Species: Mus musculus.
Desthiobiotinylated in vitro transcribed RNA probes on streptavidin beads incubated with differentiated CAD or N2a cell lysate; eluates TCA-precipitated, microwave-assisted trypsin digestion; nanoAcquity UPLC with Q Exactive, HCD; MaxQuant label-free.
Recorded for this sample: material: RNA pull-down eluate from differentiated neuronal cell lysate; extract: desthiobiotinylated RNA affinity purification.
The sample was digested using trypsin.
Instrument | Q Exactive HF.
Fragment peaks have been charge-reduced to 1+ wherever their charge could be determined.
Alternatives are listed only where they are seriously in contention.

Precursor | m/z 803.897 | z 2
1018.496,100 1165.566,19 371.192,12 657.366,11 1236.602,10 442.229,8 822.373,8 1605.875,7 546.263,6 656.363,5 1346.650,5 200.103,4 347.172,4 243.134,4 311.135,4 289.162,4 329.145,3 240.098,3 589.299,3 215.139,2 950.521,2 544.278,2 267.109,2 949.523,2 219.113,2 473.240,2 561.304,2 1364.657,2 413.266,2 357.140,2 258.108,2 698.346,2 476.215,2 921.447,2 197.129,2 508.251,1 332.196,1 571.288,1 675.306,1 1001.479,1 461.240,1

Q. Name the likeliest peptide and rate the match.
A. IEQAFPVFEGAEGGR
Estimated probability: 0.99
Other candidates: n/a

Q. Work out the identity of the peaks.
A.
- 197.129: PV internal
- 200.103: QA internal
- 215.139: a2
- 219.113: AF internal
- 240.098: EQ-H2O internal
- 243.134: b2
- 258.108: EQ internal
- 289.162: y3
- 311.135: EQA-H2O internal
- 329.145: EQA internal
- 347.172: QAF internal
- 371.192: b3
- 442.229: b4
- 473.240: PVFE internal
- 476.215: EQAF internal
- 546.263: y6
- 561.304: a5
- 571.288: b5-H2O
- 589.299: b5
- 675.306: y7
- 822.373: y8
- 921.447: y9
- 1001.479: y10-NH3
- 1018.496: y10
- 1165.566: y11
- 1236.602: y12
- 1346.650: y13-H2O
- 1364.657: y13

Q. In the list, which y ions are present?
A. y3, y6, y7, y8, y9, y10, y11, y12 and y13.